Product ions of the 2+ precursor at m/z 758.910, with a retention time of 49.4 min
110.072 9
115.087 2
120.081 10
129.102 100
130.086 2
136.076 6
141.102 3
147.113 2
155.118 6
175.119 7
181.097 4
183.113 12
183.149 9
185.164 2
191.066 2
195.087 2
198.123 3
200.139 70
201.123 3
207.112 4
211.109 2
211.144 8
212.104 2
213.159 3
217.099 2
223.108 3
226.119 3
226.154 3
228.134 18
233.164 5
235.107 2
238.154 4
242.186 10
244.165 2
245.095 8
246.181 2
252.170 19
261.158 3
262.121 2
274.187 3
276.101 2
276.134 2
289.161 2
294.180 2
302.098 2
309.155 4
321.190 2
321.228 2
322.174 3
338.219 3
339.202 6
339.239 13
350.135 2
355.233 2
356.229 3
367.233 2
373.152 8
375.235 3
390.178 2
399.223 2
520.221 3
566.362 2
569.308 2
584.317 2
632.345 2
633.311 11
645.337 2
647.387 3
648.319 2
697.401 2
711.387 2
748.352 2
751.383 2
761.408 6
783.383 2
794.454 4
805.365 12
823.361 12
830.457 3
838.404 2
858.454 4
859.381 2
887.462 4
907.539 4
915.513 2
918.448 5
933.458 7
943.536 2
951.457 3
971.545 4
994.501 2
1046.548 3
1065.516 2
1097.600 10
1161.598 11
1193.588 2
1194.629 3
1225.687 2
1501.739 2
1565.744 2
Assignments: 200.139 (a2), 228.134 (b2), 339.239 (internal LKP), 823.361 (y7), 1161.598 (y10), 1097.600 (y10-CH4SO), 120.081 (imm F), 373.152 (internal PM[Oxidation]Q), 933.458 (y8-H2O), 339.202 (b3-NH3), 887.462 (y8-CH4SO), 356.229 (b3), 951.457 (y8), 338.219 (b3-H2O), 520.221 (internal PM[Oxidation]QF), 711.387 (internal PIKPM[Oxidation]Q), 211.109 (b2-NH3), 191.066 (y2), 566.362 (b5), 1225.687 (y11-CH4SO)
Leading candidate: NLKPIKPM[Oxidation]QFLGD (prob. 40%)
Neutral mass: 1515.805 Da

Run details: The sample is from Homo sapiens. Proteolysis was carried out with trypsin. MS/MS on Q Exactive HF, fragmentation by HCD.